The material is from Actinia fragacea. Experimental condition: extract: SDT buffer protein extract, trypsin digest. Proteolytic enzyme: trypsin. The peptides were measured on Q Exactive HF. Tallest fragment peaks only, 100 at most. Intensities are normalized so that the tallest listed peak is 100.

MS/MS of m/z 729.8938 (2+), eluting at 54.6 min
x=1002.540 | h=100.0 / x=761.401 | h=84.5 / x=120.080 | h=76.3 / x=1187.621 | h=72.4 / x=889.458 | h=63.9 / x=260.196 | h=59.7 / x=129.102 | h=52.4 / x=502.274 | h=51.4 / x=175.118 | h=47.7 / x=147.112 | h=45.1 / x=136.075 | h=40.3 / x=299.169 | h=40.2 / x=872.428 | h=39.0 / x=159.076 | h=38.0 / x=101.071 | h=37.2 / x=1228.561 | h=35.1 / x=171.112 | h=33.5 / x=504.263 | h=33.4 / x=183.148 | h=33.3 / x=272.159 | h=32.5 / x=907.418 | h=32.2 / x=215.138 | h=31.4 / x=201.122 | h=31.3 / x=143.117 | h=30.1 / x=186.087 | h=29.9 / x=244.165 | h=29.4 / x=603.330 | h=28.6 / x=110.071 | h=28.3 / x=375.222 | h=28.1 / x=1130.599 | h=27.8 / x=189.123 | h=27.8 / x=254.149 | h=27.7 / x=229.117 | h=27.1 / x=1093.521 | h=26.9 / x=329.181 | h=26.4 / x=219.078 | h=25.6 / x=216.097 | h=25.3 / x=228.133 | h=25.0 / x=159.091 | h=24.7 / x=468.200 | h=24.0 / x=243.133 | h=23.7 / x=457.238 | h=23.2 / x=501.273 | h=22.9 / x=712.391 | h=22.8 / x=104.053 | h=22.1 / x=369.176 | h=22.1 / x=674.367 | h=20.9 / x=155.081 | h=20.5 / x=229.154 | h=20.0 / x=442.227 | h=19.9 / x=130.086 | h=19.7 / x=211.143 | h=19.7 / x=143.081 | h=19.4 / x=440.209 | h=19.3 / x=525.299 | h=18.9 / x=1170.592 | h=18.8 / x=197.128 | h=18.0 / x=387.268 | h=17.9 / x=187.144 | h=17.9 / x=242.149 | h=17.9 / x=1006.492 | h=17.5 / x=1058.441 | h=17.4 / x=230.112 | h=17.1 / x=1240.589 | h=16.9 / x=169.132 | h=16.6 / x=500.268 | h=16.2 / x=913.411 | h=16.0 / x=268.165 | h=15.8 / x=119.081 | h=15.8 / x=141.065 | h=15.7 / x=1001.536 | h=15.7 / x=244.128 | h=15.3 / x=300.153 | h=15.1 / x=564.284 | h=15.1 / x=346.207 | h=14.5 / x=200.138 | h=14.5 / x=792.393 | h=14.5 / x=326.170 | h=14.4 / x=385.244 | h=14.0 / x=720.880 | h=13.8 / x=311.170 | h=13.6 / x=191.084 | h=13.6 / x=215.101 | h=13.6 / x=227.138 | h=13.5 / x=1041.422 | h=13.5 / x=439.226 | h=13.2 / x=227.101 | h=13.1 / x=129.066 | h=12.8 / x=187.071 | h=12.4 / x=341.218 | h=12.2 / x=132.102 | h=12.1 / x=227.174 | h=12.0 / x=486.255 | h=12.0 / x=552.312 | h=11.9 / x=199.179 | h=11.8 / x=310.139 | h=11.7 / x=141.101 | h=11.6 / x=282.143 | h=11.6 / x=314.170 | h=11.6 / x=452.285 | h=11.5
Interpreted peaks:
ion	m/z
y1+	147.11
y2+	260.20
y3+	375.22
y4+	504.26
y5+	603.33
y6+	674.37
y7+	761.40
y8+	889.46
y9+	1002.54
y10+	1130.60
y11+	1187.62
b2+	159.08
b3+	272.16
b4+	329.18
b5+	457.24
y1-H2O+	129.10
y1-NH3+	130.09
y4-H2O+	486.26
y8-NH3+	872.43
y11-NH3+	1170.59
b2-H2O+	141.07
b3-H2O+	254.15
b4-H2O+	311.17
b5-H2O+	439.23
b5-NH3+	440.21
b6-H2O+	552.31
a3+	244.17
precursor-H2O++	720.88
GLG internal	228.13
AVE-H2O internal	282.14
LGQ internal	299.17
AVE internal	300.15
Imm-Q	101.07
Match: TGLGQLQSAVEDIK
Probability correct: 0.99
Calculated mass: 1457.7726 Da | Intensity explained: 43% | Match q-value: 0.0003 | Order taken from the database: T1-G2